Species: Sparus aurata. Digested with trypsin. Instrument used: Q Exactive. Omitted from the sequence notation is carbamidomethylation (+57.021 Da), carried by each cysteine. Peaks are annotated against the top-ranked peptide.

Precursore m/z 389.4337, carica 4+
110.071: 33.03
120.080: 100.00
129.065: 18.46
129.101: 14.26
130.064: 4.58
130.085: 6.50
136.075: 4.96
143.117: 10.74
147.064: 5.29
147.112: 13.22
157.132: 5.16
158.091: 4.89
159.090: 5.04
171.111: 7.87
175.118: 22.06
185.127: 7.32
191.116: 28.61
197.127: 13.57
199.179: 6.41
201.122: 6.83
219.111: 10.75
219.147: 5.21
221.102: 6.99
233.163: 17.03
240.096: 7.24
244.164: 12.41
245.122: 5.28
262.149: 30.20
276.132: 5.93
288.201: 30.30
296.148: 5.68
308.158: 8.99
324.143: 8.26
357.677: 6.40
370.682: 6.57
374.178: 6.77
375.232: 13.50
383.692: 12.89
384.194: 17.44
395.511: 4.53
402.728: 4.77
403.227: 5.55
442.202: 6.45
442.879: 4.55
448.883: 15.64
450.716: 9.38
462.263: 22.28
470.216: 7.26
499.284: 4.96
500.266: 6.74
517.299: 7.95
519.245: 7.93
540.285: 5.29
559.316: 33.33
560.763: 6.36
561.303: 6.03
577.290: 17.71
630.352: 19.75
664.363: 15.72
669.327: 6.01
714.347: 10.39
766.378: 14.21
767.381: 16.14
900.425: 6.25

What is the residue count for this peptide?
The peptide has 12 residues.

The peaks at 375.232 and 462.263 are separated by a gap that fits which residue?
Difference 87.031, in line with serine (S) (residue mass 87.032).

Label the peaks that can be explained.
- y1 +R, 175.118
- y2 +S, 262.149
- y3 +L, 375.232
- y4 +S, 462.263
- y5 +D, 577.290
- y6 +H, 714.347
- y6^2, 357.677
- y7 +W, 900.425
- y7^2, 450.716
- y8^2 +H, 519.245
- y9^3 +M[Oxidation], 395.511
- y1-NH3, 158.091
- y2-NH3, 245.122
- y7-NH3^2, 442.202
- b2-H2O, 240.096
- H immonium, 110.071
- W immonium, 159.090

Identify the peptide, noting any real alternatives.
EQIM[Oxidation]HWHDSLSR [0.99]

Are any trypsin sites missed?
Zero missed sites.

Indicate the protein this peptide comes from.
Serpin peptidase inhibitor, clade A (alpha-1 antiproteinase, antitrypsin), member 1 (SERPINA4, A0A671VHN9), residues 316 to 327 (not unique: other genes encoding it, 1).

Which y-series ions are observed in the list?
y1, y2, y3, y4, y5, y6, y7, y8 and y9.